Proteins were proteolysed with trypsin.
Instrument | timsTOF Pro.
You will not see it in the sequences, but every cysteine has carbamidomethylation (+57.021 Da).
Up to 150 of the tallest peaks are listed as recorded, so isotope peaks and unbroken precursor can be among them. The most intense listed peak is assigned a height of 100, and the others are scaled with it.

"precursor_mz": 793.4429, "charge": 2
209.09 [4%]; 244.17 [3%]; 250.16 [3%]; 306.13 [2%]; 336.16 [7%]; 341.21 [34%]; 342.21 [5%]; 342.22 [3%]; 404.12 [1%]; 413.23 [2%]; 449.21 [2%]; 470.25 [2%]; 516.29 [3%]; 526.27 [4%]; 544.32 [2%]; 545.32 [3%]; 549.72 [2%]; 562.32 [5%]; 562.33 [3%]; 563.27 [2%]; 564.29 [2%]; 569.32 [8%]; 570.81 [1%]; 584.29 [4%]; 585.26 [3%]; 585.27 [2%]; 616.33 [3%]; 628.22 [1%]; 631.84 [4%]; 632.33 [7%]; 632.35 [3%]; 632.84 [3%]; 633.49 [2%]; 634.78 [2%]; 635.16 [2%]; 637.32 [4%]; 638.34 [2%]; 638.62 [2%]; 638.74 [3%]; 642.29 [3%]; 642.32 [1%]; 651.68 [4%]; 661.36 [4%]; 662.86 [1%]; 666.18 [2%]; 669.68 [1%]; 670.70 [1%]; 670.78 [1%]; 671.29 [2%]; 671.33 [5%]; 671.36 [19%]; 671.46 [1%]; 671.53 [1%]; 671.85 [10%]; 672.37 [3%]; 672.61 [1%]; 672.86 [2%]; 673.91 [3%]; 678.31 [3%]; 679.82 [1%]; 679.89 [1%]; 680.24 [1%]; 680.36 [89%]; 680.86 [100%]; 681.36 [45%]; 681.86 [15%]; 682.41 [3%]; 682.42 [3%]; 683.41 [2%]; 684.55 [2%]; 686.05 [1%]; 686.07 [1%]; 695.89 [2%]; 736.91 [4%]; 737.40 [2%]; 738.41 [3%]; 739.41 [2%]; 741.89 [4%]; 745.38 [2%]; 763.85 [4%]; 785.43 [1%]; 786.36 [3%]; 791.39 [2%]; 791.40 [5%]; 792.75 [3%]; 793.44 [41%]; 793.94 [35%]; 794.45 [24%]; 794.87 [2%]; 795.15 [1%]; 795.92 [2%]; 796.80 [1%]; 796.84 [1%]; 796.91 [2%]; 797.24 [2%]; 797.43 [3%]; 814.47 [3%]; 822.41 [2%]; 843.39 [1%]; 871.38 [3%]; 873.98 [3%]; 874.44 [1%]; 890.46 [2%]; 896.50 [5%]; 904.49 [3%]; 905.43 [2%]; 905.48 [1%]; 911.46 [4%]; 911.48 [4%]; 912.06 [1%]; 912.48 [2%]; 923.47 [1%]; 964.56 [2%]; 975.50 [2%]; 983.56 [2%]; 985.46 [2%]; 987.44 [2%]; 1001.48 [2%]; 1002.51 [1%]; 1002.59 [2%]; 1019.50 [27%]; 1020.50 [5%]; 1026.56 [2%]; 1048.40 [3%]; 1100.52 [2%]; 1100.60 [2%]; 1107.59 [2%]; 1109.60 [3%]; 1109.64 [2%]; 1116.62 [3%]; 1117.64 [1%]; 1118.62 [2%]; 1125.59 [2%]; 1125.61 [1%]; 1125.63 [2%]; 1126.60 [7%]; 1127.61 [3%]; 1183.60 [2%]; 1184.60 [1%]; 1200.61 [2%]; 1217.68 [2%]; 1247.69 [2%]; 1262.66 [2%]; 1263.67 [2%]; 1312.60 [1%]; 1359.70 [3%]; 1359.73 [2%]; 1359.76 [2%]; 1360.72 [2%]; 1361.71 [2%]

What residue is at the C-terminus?
Lysine, written K.

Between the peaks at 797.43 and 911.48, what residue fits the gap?
The gap is 114.05, which matches asparagine (N), residue mass 114.04.

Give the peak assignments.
[(244.17, "y2"), (341.21, "y3"), (342.22, "y3+i"), (544.32, "b5-H2O"), (562.33, "b5"), (569.32, "y5"), (631.84, "y11(2+)"), (632.35, "y11(2+)+i"), (662.86, "b12-H2O(2+)"), (671.36, "y12-H2O(2+)"), (671.85, "y12-H2O(2+)+i"), (680.36, "y12(2+)"), (680.86, "y12(2+)+i"), (681.36, "y12(2+)+2i"), (681.86, "y12(2+)+3i"), (682.41, "y6"), (683.41, "y6+i"), (736.91, "y13(2+)"), (793.44, "precursor(2+)"), (793.94, "precursor(2+)+i"), (794.45, "precursor(2+)+2i"), (797.43, "y7"), (904.49, "b8"), (905.48, "b8+i"), (911.48, "y8"), (912.48, "y8+i"), (1107.59, "y10-H2O"), (1116.62, "b10"), (1117.64, "b10+i"), (1125.63, "y10"), (1262.66, "y11"), (1263.67, "y11+i"), (1359.73, "y12"), (1360.72, "y12+i"), (1361.71, "y12+2i")]

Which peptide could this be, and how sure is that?
LIPHTINDLVEPPK (confidence 99%)

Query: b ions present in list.
b5, b8 and b10.

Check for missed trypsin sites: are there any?
None were missed.

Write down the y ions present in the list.
y2, y3, y5, y6, y7, y8, y10, y11, y12 and y13.